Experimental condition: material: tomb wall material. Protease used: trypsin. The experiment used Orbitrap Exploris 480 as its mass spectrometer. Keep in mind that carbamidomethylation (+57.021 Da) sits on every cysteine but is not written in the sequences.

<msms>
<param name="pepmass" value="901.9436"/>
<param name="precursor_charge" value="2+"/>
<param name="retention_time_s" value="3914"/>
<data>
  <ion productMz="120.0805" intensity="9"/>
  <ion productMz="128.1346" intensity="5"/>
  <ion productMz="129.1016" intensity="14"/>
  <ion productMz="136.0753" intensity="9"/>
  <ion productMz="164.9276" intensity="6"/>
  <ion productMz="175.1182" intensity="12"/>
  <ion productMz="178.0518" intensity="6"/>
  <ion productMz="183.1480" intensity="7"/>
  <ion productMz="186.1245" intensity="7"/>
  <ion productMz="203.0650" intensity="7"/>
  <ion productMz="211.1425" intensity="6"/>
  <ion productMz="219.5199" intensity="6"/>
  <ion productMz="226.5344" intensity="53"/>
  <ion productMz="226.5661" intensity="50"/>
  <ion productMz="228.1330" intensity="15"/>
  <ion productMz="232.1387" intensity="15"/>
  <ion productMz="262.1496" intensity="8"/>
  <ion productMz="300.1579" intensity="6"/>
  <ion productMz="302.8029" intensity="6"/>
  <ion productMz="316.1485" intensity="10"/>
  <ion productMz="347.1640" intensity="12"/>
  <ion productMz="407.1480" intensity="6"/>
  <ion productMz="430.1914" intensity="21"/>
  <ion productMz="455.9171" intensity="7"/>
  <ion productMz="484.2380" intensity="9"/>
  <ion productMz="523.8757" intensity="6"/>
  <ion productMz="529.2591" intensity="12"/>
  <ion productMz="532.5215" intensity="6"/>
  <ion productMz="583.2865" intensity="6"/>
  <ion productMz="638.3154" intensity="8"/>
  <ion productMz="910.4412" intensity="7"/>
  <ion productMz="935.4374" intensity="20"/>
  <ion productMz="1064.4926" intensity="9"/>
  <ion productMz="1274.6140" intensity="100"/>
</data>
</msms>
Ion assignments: 175.1182 [y1]; 232.1387 [y2]; 347.1640 [y3]; 935.4374 [y9]; 1274.6140 [y12]; 203.0650 [b2]; 316.1485 [b3]; 430.1914 [b4]; 529.2591 [b5]; 183.1480 [int. PL-CO]; 211.1425 [int. PL]; 228.1330 [int. LN]
Best match: SDLNVPLEGTTITDDGR
Reliability: very strong
Elemental formula: C74H123N21O31
Precursor error: +1.8 ppm
Cleavages seen: 8 of 16
Neutral mass: 1801.873 Da
Order taken from the database: S1-D2, P6-E8, G9-D14